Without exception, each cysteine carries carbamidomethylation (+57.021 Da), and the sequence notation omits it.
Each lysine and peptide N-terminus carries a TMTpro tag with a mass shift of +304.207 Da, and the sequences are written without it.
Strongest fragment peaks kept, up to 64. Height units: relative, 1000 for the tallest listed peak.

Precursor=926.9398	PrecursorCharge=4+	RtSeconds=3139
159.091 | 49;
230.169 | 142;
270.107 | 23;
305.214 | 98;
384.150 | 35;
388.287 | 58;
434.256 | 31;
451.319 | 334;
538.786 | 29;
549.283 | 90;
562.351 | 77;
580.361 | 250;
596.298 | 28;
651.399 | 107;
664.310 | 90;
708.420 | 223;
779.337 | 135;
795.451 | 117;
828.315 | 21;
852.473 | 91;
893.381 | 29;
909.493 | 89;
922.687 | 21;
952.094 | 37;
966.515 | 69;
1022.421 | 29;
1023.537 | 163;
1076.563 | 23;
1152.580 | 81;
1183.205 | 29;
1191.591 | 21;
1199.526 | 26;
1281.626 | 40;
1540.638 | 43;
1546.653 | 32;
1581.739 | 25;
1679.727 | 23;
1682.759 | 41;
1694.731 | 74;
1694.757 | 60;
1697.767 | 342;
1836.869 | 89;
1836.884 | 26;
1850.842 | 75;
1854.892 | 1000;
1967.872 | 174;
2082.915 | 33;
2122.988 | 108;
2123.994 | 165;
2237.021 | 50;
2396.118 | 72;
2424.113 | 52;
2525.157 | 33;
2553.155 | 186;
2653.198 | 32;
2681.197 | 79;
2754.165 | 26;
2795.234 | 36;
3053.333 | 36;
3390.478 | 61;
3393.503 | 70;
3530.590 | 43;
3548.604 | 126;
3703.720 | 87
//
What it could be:
* EDDDNEKREDPGDNWEEGGGGSGAEK, probability 99%
Modified residues: only the fixed ones; Error: +0.2 ppm; Matched intensity: 65%; Bonds covered: 19 of 25; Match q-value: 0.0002; Protein match: Protein CDV3 (Cdv3, Q4VAA2); Taxon: Mus musculus; Measured neutral mass: 3703.730 Da
Identified fragments:
451.319	y1 +K
580.361	y2 +E
651.399	y3 +A
708.420	y4 +G
795.451	y5 +S
852.473	y6 +G
909.493	y7 +G
966.515	y8 +G
1023.537	y9 +G
1152.580	y10 +E
1281.626	y11 +E
1581.739	y13 +NW
1850.842	y16 +PGD
434.256	b1 +E
549.283	b2 +D
664.310	b3 +D
779.337	b4 +D
893.381	b5 +N
1022.421	b6 +E
1854.892	b10
2123.994	b13 +PGD
2424.113	b15 +NW
2553.155	b16 +E
562.351	y2-H2O
1836.884	b10-H2O
2396.118	a15
2525.157	a16
922.687	prec-NH3^4
270.107	int. DPG
384.150	int. PGDN
159.091	W immonium
305.214	tag ion

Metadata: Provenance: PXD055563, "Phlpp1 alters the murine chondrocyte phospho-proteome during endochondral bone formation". The analysed material came from Mus musculus. Experimental condition: material: chondrocytes; extract: total protein (unenriched); fraction: 03. Protease used: trypsin. Acquisition was done on Orbitrap Fusion Lumos.